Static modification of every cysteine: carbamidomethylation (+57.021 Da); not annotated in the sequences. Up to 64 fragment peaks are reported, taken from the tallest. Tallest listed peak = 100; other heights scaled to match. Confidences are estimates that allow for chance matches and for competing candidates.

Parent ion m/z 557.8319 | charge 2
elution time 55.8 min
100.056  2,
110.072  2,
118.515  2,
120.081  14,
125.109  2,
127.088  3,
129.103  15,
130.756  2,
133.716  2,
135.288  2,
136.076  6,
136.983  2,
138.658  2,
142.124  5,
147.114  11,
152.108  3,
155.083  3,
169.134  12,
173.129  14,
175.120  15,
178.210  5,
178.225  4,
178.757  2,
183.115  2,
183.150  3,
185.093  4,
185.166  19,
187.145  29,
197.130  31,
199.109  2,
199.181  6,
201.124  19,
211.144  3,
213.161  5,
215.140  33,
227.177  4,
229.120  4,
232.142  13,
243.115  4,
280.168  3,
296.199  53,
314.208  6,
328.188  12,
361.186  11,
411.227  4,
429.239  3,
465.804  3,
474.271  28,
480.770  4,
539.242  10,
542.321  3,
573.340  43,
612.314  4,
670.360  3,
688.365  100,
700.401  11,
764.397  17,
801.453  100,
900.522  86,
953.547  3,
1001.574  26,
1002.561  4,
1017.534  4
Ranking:
  LTVLDVLEGR 99%
Modified residues: none
Elemental formula: C49H87N13O16
Calculated monoisotopic mass: 1113.6394 Da
Precursor mass error: +8.8 ppm
Bond coverage: 9 of 9
Neutral mass: 1113.649 Da
Identified fragments: {"801.453": "y7", "688.365": "y6", "900.522": "y8", "296.199": "b3-18", "573.340": "y5", "215.140": "b2", "197.130": "b2-18", "187.145": "a2", "474.271": "y4", "1001.574": "y9", "201.124": "int TV", "185.166": "int VL-28", "175.120": "y1", "173.129": "int TV-28", "232.142": "y2", "328.188": "int VLD", "361.186": "y3", "314.208": "b3", "213.161": "int VL", "1002.561": "y9 13C", "229.120": "int LD", "670.360": "y6-18", "429.239": "int TVLD", "542.321": "b5", "183.115": "int TV-18"}

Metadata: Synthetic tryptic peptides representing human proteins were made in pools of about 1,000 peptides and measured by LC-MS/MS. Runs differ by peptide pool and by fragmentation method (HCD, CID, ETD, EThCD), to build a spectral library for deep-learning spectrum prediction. The sample: run type: standard; material: synthetic tryptic peptide pool. The peptide ions were fragmented by HCD; the mass spectrometer was Orbitrap Fusion ETD. These are synthetic peptides, not a digest.